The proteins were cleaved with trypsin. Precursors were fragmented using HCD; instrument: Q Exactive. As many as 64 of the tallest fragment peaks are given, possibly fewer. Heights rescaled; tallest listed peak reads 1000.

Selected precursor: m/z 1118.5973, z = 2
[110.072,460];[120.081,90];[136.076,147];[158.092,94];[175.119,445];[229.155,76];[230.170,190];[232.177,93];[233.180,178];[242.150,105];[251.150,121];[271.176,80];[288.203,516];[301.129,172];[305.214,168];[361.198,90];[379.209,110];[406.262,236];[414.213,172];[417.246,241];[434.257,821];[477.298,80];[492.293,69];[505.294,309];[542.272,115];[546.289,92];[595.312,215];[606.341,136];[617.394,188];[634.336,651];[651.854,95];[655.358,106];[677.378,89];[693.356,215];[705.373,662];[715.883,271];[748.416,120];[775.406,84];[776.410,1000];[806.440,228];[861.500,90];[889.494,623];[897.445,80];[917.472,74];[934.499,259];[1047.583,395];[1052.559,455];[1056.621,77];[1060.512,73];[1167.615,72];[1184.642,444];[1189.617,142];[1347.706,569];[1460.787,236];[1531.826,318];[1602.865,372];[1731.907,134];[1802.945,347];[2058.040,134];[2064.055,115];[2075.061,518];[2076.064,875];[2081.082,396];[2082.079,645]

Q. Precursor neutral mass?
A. The expression (m/z − 1.00728) × 2 evaluates to 2235.180 Da.

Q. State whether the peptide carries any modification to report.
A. Yes, this peptide carries a TMTpro tag on the N-terminus.

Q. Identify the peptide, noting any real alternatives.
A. [TMTpro]-EAEAAIYHLQLFEELR, 0.99

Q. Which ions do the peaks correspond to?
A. 175.119 y1, 288.203 y2, 417.246 y3, 546.289 y4, 693.356 y5, 806.440 y6, 934.499 y7, 1047.583 y8, 1184.642 y9, 1347.706 y10, 1460.787 y11, 1531.826 y12, 1602.865 y13, 1731.907 y14, 1802.945 y15, 434.257 b1, 505.294 b2, 634.336 b3, 705.373 b4, 776.410 b5, 889.494 b6, 1052.559 b7, 1189.617 b8, 595.312 b8(2+), 651.854 b9(2+), 715.883 b10(2+), 158.092 y1-17, 271.176 y2-17, 917.472 y7-17, 1167.615 y9-17, 406.262 a1, 477.298 a2, 606.341 a3, 677.378 a4, 748.416 a5, 861.500 a6, 242.150 int LQ, 251.150 int HL, 301.129 int YH, 379.209 int HLQ, 414.213 int IYH, 492.293 int HLQL, 542.272 int YHLQ, 110.072 H immonium, 120.081 F immonium, 136.076 Y immonium, 305.214 whole tag

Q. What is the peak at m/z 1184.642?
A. Peak m/z 1184.642 -> y9: the last 9 residues (HLQLFEELR), charge 1+.

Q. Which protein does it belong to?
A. Pyruvate kinase PKM (PKM, P14618), residues 384 to 399.